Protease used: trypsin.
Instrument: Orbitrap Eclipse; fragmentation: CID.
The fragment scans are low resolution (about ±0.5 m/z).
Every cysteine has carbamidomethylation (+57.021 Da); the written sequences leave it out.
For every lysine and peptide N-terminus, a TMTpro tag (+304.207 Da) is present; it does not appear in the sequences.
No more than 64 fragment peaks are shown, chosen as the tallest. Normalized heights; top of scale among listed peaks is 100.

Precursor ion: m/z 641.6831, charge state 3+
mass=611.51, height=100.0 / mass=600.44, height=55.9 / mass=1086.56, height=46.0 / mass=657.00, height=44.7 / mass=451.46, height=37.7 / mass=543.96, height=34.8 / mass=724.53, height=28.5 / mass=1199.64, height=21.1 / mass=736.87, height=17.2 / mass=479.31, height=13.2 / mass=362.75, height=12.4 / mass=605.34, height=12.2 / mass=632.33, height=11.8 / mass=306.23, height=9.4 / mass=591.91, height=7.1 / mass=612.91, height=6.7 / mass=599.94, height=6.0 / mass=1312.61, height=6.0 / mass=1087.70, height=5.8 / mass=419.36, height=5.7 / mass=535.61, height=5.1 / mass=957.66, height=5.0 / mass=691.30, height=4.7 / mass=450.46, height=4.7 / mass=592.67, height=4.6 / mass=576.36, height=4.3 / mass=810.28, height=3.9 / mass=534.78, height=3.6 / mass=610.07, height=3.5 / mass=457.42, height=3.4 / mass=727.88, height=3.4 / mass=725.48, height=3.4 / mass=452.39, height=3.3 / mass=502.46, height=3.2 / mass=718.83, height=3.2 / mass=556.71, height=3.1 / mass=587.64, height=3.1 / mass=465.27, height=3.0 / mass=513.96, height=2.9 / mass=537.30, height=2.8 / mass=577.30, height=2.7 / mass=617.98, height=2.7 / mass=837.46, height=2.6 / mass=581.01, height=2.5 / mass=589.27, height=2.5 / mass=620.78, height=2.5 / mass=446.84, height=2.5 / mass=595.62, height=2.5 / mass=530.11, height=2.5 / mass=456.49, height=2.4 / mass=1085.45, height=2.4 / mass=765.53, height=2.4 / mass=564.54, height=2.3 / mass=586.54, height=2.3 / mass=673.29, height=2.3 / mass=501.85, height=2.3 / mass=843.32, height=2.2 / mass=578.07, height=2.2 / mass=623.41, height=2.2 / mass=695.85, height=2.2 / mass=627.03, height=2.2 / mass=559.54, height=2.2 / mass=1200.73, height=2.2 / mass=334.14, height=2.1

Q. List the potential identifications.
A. FWDGFEIICK
Match confidence: very high, 99%

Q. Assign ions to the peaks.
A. 306.23 = y2(2+); 362.75 = y3(2+); 451.46 = y1; 479.31 = b5(2+); 543.96 = b6(2+); 600.44 = b7(2+); 611.51 = y2; 657.00 = b8(2+); 724.53 = y3; 736.87 = b9(2+) or y9(2+); 837.46 = y4; 957.66 = b5; 1086.56 = b6; 1087.70 = b6+i; 1199.64 = b7; 1200.73 = b7+i

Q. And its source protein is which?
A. Lysine-specific demethylase 3B (Kdm3b, Q6ZPY7), residues 1463 to 1472.

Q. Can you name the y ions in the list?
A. y1, y2, y3 and y4.

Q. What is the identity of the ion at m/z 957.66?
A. It is b5 at m/z 957.66: the first 5 residues (FWDGF), charge 1+.